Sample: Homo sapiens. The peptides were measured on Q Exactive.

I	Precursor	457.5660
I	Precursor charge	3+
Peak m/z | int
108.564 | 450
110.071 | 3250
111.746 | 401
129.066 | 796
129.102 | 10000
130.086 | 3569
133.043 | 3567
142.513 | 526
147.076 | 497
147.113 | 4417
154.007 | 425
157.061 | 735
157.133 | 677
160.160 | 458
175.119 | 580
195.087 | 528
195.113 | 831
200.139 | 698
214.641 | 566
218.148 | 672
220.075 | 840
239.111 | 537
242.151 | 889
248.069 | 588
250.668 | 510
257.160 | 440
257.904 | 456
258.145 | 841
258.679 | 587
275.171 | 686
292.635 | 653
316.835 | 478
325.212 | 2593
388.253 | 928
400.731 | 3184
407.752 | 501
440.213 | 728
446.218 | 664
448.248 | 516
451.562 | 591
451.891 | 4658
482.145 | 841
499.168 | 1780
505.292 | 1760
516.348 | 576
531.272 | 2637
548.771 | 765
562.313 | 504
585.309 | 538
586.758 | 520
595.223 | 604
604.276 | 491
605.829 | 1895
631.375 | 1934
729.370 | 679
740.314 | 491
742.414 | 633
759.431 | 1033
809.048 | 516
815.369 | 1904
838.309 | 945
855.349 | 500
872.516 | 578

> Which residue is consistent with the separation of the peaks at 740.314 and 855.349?
That is a gap of 115.035, so it matches aspartate (D) (residue mass 115.027).

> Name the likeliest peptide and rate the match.
C[Carbamidomethyl]SNHLQDKIQK - 99%

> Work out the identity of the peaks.
147.11,y1
275.17,y2
388.25,y3
516.35,y4
258.68,y4++
631.38,y5
759.43,y6
872.52,y7
505.29,y8++
562.31,y9++
605.83,y10++
248.07,b2
499.17,b4
740.31,b6
855.35,b7
548.77,b9++
129.10,y1-H2O
130.09,y1-NH3
257.16,y2-H2O
258.15,y2-NH3
742.41,y6-NH3
482.15,b4-NH3
595.22,b5-NH3
838.31,b7-NH3
604.28,b10-NH3++
133.04,a1
220.08,a2
451.56,p-H2O+++
451.89,p-NH3+++
242.15,internal-LQ
110.07,immonium H